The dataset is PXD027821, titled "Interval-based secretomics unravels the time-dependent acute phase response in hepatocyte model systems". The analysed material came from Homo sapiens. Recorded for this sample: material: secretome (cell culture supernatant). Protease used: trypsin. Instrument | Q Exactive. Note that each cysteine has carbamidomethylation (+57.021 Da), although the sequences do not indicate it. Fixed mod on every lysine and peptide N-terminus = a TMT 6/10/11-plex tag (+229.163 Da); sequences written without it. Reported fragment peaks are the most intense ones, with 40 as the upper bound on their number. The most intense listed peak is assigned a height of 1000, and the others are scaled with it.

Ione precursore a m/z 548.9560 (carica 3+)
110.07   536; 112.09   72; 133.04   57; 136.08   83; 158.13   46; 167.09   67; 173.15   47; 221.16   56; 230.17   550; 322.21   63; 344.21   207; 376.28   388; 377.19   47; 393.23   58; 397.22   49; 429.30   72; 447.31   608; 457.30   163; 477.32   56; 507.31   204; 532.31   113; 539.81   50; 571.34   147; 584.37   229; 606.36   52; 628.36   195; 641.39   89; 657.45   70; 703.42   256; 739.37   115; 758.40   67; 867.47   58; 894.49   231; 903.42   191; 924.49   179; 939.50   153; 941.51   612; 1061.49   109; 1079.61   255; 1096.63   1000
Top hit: NLNGCDTGHAK
Confidence: very high
Competing matches: -
Modified residues: only the fixed ones
Chemical formula: C62[13C]8H115N19[15N]2O22S
Monoisotopic mass: 1643.8455 Da
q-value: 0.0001
Order not shown by the fragments: C5-D6
Matched peaks: y2 (447.31), intact tag (230.17), immonium H (110.07), y1 (376.28), y3 (584.37), b1 (344.21), b4 (628.36), b6 (903.42), b2 (457.30), b3 (571.34), b8 (1061.49), y4 (641.39), a2 (429.30), immonium C(cam) (133.04)